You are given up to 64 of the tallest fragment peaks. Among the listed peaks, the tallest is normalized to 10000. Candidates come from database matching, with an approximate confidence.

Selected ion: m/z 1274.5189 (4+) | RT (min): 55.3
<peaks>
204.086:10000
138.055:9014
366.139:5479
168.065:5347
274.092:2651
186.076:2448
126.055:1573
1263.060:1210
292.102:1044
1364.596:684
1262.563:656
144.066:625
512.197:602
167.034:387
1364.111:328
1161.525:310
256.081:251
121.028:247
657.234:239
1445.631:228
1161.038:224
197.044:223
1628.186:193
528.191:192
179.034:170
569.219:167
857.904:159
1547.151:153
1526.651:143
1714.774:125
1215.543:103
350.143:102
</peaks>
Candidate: no confident match
Neutral mass: 5094.046 Da

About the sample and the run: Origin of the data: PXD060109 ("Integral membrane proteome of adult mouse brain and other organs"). Sample source (organism): Mus musculus. Sample details: genotype: wild type; material: bladder; extract: integral membrane fraction (carbonate-extracted); time: adult. Protein digestion was performed with trypsin.